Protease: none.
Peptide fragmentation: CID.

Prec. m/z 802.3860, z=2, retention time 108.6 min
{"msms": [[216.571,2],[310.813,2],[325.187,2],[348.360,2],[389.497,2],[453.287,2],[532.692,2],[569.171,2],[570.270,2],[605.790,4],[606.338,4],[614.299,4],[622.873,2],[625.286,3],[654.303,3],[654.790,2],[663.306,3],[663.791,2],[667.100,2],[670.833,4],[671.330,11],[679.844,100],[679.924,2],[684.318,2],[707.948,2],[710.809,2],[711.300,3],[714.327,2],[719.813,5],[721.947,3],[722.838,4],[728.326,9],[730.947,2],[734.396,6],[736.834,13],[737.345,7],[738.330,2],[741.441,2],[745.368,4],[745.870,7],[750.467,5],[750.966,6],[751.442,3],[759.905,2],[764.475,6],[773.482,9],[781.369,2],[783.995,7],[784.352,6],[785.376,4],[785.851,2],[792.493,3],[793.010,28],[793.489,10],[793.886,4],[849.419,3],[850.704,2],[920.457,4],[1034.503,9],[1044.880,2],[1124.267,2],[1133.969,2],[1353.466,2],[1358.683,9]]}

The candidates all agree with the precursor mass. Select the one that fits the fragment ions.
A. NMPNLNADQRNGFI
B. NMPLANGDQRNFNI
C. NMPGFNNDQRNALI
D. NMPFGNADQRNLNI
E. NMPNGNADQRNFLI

Final answer: A, NMPNLNADQRNGFI. b and y ions matched to peaks: 12 for A, 4 for B, 4 for C, 4 for D and 4 for E.

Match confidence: secure
Labelled peaks: 679.844 = y12^2, 736.834 = b13^2, 671.330 = y12-17^2, 728.326 = b13-17^2, 1358.683 = y12, 1034.503 = y9, 737.345 = b7-18, 745.870 = y13^2 M+1, 734.396 = y6, 606.338 = y5, 745.368 = y13^2, 670.833 = y12-18^2, 920.457 = y8, 849.419 = y7, 654.303 = b12-18^2, 663.306 = b12^2, 738.330 = b7-17, 684.318 = b6, 654.790 = b12-17^2, 570.270 = b5, 325.187 = internal PNL